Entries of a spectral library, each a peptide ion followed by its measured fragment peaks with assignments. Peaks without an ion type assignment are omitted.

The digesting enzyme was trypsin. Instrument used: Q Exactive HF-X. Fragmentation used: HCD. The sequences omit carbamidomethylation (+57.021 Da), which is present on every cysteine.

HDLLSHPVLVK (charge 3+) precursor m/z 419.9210
• moz 110.073 | rel 100 | ann imm(H)
• moz 129.104 | rel 34 | ann y1-18
• moz 130.088 | rel 30 | ann y1-17
• moz 147.115 | rel 35 | ann y1
• moz 246.184 | rel 11 | ann y2
• moz 253.096 | rel 19 | ann b2
• moz 278.201 | rel 22 | ann y5^2+
• moz 310.217 | rel 20 | ann PVL internal
• moz 338.187 | rel 22 | ann a3
• moz 352.184 | rel 17 | ann b6^2+
• moz 359.270 | rel 10 | ann y3
• moz 366.182 | rel 10 | ann b3
• moz 450.247 | rel 36 | ann b8^2+
• moz 506.789 | rel 21 | ann b9^2+
• moz 548.290 | rel 17 | ann b5-18
• moz 555.394 | rel 29 | ann y5
• moz 566.302 | rel 15 | ann b5
• moz 703.360 | rel 10 | ann b6
Certainty: 0.99

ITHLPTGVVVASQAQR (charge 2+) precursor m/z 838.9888
• moz 110.073 | rel 10 | ann imm(H)
• moz 175.121 | rel 3 | ann y1
• moz 223.158 | rel 6 | ann HL-28 internal
• moz 239.117 | rel 2 | ann TH internal
• moz 251.153 | rel 13 | ann HL internal
• moz 334.192 | rel 11 | ann b3-18
• moz 352.202 | rel 62 | ann b3
• moz 437.292 | rel 13 | ann a4
• moz 447.278 | rel 2 | ann b4-18
• moz 465.288 | rel 34 | ann b4
• moz 589.314 | rel 2 | ann y5
• moz 606.848 | rel 3 | ann y12^2+
• moz 660.353 | rel 3 | ann y6
• moz 663.393 | rel 3 | ann b6
• moz 731.918 | rel 8 | ann y14^2+
• moz 759.420 | rel 4 | ann y7
• moz 858.491 | rel 4 | ann y8
• moz 957.560 | rel 2 | ann y9
• moz 1014.584 | rel 3 | ann y10
• moz 1115.641 | rel 3 | ann y11
• moz 1195.662 | rel 2 | ann y12-17
• moz 1212.685 | rel 100 | ann y12
• moz 1325.770 | rel 9 | ann y13
Certainty: 0.99

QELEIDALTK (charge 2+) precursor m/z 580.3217
• moz 129.104 | rel 45 | ann y1-18
• moz 130.088 | rel 22 | ann y1-17
• moz 147.115 | rel 46 | ann y1
• moz 230.114 | rel 22 | ann a2
• moz 240.101 | rel 32 | ann b2-18
• moz 248.164 | rel 43 | ann y2
• moz 258.110 | rel 19 | ann b2
• moz 354.169 | rel 29 | ann b3-17
• moz 432.287 | rel 25 | ann y4
• moz 547.314 | rel 48 | ann y5
• moz 571.314 | rel 100 | ann precursor-18^2+
• moz 660.401 | rel 57 | ann y6
• moz 710.351 | rel 19 | ann b6-18
• moz 781.391 | rel 21 | ann b7-18
• moz 789.444 | rel 42 | ann y7
• moz 902.526 | rel 39 | ann y8
Certainty: 0.99

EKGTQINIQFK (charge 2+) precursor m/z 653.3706
• moz 120.083 | rel 25 | ann imm(F)
• moz 129.104 | rel 100 | ann y1-18
• moz 130.088 | rel 11 | ann y1-17
• moz 147.115 | rel 28 | ann y1
• moz 228.137 | rel 13 | ann IN internal
• moz 240.137 | rel 73 | ann b2-18
• moz 258.148 | rel 8 | ann b2
• moz 294.185 | rel 41 | ann y2
• moz 315.170 | rel 10 | ann b3
• moz 398.209 | rel 7 | ann b4-18
• moz 404.235 | rel 9 | ann y3-18
• moz 405.222 | rel 10 | ann y3-17
• moz 422.245 | rel 19 | ann y3
• moz 535.333 | rel 11 | ann y4
• moz 588.848 | rel 20 | ann y10^2+
• moz 644.366 | rel 73 | ann precursor-18^2+
• moz 649.376 | rel 30 | ann y5
• moz 762.461 | rel 24 | ann y6
• moz 873.502 | rel 10 | ann y7-17
• moz 890.522 | rel 16 | ann y7
• moz 991.571 | rel 11 | ann y8
• moz 1048.593 | rel 68 | ann y9
Certainty: 0.99

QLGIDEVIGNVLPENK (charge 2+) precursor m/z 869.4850
• moz 129.104 | rel 8 | ann y1-18
• moz 147.115 | rel 8 | ann y1
• moz 214.158 | rel 22 | ann a2
• moz 242.153 | rel 17 | ann b2
• moz 261.159 | rel 17 | ann y2
• moz 299.176 | rel 21 | ann b3
• moz 395.233 | rel 11 | ann b4-17
• moz 470.230 | rel 8 | ann y4-17
• moz 487.257 | rel 100 | ann y4
• moz 510.263 | rel 10 | ann b5-17
• moz 600.344 | rel 15 | ann y5
• moz 639.307 | rel 15 | ann b6-17
• moz 738.378 | rel 9 | ann b7-17
• moz 860.476 | rel 21 | ann precursor-18^2+
• moz 983.563 | rel 20 | ann y9
• moz 1082.638 | rel 9 | ann y10
• moz 1121.602 | rel 10 | ann b11-17
• moz 1326.708 | rel 15 | ann y12
• moz 1496.818 | rel 9 | ann y14
Certainty: 0.99